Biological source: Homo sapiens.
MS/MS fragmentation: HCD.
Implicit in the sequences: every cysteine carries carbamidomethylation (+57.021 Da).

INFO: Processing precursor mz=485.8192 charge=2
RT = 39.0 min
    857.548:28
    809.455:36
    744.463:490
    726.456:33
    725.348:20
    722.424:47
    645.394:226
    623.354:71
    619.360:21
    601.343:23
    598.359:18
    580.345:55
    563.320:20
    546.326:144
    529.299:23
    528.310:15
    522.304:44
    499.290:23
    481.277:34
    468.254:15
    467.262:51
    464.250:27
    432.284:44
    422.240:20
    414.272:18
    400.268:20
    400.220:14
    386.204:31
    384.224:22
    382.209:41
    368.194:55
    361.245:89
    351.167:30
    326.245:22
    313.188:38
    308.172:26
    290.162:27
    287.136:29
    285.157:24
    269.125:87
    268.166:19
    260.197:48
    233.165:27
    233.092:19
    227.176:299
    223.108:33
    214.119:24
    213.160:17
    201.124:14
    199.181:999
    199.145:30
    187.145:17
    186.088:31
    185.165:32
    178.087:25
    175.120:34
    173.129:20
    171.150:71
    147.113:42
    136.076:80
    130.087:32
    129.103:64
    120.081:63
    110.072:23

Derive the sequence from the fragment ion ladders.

Taking the precursor at m/z 485.8192 with its charge of 2+, we get a neutral mass of 969.624 Da.

Reading from the C-terminal end, the y series starts at water plus a proton (19.018):
y1 147.113: +128.095 = K
y2 260.197: +113.084 = L/I
y3 361.245: +101.048 = T
y4 432.284: +71.039 = A
y5 546.326: +114.042 = N
y6 645.394: +99.068 = V
y7 744.463: +99.069 = V
y8 857.548: +113.085 = L/I
Last y ion to whole peptide (MH+): 113.08 = L/I

b ions read from the N-terminal end; the starting point is a proton (1.007):
b2 227.176: +226.169 = maybe L/I + L/I
b3 326.245: +99.069 = V

The assignment is LIVVNATLK, and calculation gives its mass as 969.622 Da. Note that the steps do not separate L from I.

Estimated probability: 0.99
What each peak is: {"y1": 147.11, "y2": 260.20, "y3": 361.25, "y4": 432.28, "y5": 546.33, "y6": 645.39, "y7": 744.46, "y8": 857.55, "b2": 227.18, "b3": 326.25, "y1-H2O": 129.10, "y1-NH3": 130.09, "y4-H2O": 414.27, "y5-H2O": 528.31, "y5-NH3": 529.30, "y7-H2O": 726.46, "a2": 199.18, "internal VV-CO": 171.15, "internal IV-CO": 185.17, "internal NA": 186.09, "internal VV": 199.15, "internal IV": 213.16, "internal VN": 214.12, "internal NAT-H2O": 269.13, "internal VNA": 285.16, "internal NAT": 287.14, "internal VVN": 313.19, "internal VVNA": 384.22, "internal VNAT": 386.20, "internal NATL": 400.22}